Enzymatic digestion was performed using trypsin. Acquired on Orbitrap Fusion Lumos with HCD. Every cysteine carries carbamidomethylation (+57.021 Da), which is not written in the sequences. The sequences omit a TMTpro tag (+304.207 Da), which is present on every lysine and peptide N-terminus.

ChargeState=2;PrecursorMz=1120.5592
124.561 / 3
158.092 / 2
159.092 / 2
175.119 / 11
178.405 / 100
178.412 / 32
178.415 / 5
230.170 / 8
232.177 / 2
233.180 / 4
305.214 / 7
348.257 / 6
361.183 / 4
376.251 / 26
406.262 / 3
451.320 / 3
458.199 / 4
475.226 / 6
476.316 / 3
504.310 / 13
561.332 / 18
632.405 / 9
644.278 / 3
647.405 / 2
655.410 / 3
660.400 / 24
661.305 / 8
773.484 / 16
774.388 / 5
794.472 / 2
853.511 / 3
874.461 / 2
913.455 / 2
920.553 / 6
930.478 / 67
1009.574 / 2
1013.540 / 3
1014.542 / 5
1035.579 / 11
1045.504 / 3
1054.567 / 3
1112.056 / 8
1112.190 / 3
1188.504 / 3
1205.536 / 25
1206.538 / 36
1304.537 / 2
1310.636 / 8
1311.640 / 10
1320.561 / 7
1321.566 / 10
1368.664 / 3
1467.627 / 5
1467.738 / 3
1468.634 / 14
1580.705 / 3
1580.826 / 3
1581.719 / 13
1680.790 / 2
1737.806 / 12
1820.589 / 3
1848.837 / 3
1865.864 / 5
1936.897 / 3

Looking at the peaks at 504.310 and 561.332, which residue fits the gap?
A residue mass of 57.021, that of glycine (G), matches the observed gap of 57.022.

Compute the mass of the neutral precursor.
In daltons, 2239.104, from (m/z − 1.00728) × 2.

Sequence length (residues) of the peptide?
17 residues.

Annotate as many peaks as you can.
175.119: y_1
361.183: y_3
475.226: y_4
661.305: y_5
774.388: y_6
930.478: y_8
1045.504: y_9
1205.536: y_10
1320.561: y_11
1467.627: y_12
1580.705: y_13
376.251: b_1
504.310: b_2
561.332: b_3
660.400: b_4
773.484: b_5
920.553: b_6
1035.579: b_7
1310.636: b_9
158.092: y_1-NH3
458.199: y_4-NH3
644.278: y_5-NH3
913.455: y_8-NH3
1188.504: y_10-NH3
348.257: a_1
476.316: a_2
632.405: a_4
159.092: imm(W)
305.214: intact tag
1206.538: y_10 isotope
1311.640: b_9 isotope
1321.566: y_11 isotope

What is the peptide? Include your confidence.
AQGVLFDCDGVLWNGER
Estimated confidence: 99%

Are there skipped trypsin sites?
None.

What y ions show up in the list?
y1, y3, y4, y5, y6, y8, y9, y10, y11, y12 and y13.